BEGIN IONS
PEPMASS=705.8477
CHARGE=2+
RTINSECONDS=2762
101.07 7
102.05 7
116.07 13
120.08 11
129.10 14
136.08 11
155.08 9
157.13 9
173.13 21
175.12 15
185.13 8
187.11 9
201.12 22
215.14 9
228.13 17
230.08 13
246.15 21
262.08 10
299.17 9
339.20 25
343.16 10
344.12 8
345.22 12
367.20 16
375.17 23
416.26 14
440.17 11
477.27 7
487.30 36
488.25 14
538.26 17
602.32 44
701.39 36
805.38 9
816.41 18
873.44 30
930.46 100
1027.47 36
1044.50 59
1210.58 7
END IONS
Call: (pyro)-QAALNGGDVDAAVAR - 99%
Molecular formula: C58H95N19O22
Calculated mass: 1409.6899 Da
Bond coverage: 11 of 14
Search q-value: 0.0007
Protein match: Metalloendopeptidase (LOC116301401, A0A6P8IHZ4)
Location: 46-60
Stretches of unproven order: Q1-L4
Assigned peaks:
mz,ion
175.12,y1
246.15,y2
345.22,y3
416.26,y4
487.30,y5
602.32,y6
701.39,y7
816.41,y8
873.44,y9
930.46,y10
1044.50,y11
367.20,b4
538.26,b6
1027.47,y11-NH3
155.08,a2
339.20,a4
157.13,internal-AL-CO
185.13,internal-AL
228.13,internal-LN
230.08,internal-GGD
299.17,internal-ALN
344.12,internal-NGGD
101.07,immonium Q

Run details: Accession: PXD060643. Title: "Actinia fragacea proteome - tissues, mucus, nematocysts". Sample organism: Actinia fragacea. The sample: extract: SDT buffer protein extract, trypsin digest. Proteins were cut into peptides with trypsin. The instrument was Q Exactive HF, and the fragmentation method was HCD.